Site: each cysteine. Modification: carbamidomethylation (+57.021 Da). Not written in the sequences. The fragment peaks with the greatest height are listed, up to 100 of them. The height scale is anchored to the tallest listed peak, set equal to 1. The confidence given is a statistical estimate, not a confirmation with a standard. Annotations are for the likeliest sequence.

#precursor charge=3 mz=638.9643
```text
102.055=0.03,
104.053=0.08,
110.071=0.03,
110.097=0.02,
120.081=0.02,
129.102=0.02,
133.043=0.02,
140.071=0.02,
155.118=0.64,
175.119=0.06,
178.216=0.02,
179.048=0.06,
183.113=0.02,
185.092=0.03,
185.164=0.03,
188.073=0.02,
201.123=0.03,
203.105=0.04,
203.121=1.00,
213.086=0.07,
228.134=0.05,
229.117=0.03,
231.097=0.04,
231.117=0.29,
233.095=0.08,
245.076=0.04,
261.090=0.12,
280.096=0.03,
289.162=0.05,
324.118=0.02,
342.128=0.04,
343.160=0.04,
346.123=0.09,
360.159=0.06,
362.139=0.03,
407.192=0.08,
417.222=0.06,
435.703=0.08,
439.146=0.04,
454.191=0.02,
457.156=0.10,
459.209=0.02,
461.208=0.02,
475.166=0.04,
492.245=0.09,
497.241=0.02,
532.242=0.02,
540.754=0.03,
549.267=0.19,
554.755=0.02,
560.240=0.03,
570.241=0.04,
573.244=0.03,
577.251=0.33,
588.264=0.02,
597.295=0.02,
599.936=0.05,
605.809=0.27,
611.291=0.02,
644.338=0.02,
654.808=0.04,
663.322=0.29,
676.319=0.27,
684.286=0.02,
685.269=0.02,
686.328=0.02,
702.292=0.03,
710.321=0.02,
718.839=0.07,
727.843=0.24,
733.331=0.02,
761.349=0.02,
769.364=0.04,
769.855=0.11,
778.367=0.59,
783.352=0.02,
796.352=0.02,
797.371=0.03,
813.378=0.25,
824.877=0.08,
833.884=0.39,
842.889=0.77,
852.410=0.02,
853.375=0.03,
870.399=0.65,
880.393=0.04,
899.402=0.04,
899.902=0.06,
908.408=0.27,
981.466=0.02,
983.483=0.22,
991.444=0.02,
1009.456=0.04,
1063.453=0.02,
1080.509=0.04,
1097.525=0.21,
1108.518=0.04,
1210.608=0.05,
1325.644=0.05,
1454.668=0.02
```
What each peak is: 175.119 y1 | 289.162 y2 | 417.222 y3 | 577.251 y4 | 676.319 y5 | 813.378 y6 | 407.192 y6(2+) | 870.399 y7 | 435.703 y7(2+) | 983.483 y8 | 492.245 y8(2+) | 1097.525 y9 | 549.267 y9(2+) | 1210.608 y10 | 605.809 y10(2+) | 1325.644 y11 | 663.322 y11(2+) | 1454.668 y12 | 727.843 y12(2+) | 778.367 y13(2+) | 842.889 y14(2+) | 908.408 y15(2+) | 231.117 b2 | 360.159 b3 | 461.208 b4 | 796.352 y6-NH3 | 853.375 y7-NH3 | 1080.509 y9-NH3 | 540.754 y9-NH3(2+) | 597.295 y10-NH3(2+) | 654.808 y11-NH3(2+) | 718.839 y12-H2O(2+) | 769.364 y13-H2O(2+) | 769.855 y13-NH3(2+) | 833.884 y14-H2O(2+) | 899.402 y15-H2O(2+) | 899.902 y15-NH3(2+) | 203.121 a2 | 201.123 int(DL-CO) | 203.105 int(ET-CO) | 213.086 int(ET-H2O) | 228.134 int(LN) | 229.117 int(DL) | 231.097 int(ET) | 233.095 int(ME-CO) | 245.076 int(ED) | 261.090 int(ME) | 343.160 int(DLN) | 346.123 int(TED) | 362.139 int(MET) | 454.191 int(GHVC) | 459.209 int(TEDL) | 475.166 int(ETED) | 102.055 Imm-E | 104.053 Imm-M | 110.071 Imm-H | 133.043 Imm-C(cam)
ID: VMETEDLNLGHVCQNR
Estimated probability: 99%
Alternative assignments: none
Monoisotopic mass: 1913.8724 Da; Share of listed intensity explained: 82%; Cleavages seen: 15 of 15; Order taken from the database: none

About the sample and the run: Experimental condition: run type: standard; material: synthetic tryptic peptide pool. Fragmentation by HCD; spectra measured on Orbitrap Fusion ETD. The peptides are synthetic standards.